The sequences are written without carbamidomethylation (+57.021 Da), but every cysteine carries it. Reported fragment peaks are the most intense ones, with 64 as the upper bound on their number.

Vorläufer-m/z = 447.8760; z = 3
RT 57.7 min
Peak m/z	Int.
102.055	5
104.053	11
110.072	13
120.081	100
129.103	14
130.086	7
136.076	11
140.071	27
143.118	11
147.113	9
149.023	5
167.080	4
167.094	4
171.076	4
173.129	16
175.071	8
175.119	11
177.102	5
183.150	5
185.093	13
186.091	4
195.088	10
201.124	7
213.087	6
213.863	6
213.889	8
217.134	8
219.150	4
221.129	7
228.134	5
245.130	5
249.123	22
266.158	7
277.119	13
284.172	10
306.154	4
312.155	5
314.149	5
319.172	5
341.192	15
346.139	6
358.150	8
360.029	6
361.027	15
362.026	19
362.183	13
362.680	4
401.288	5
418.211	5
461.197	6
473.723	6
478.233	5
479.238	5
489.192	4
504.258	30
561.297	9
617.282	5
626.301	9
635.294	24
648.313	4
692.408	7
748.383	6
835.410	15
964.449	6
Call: ETFESLMYGHK 99%
Chemical formula: C60H88N14O19S | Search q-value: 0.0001 | Protein: MAGUK p55 subfamily member 4 (Mpp4, Q6P7F1) | Order not shown by the fragments: E1-F3
Fragment ions: 102.055: a1, 104.053: imm. M, 110.072: imm. H, 120.081: imm. F, 129.103: y1-18, 130.086: y1-17, 136.076: imm. Y, 147.113: y1, 167.094: internal GH-28, 173.129: internal SL-28, 195.088: internal GH, 201.124: internal SL, 213.087: b2-18, 217.134: internal LM-28, 221.129: internal TF-28, 245.130: internal LM, 249.123: internal TF, 266.158: y2-18, 277.119: internal FE, 284.172: y2, 341.192: y3, 358.150: internal YGH, 418.211: y7^2, 473.723: y8-18^2, 489.192: b4-18, 504.258: y4, 635.294: y5, 748.383: y6, 835.410: y7, 964.449: y8

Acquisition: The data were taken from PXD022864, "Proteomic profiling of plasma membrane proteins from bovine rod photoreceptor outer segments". The study's record names Bos taurus and Mus musculus. Recorded for this sample: material: retina serial section; section number: 6. The protein sample was treated with trypsin for digestion. The mass spectrometer used was Q Exactive HF, with HCD as the fragmentation method.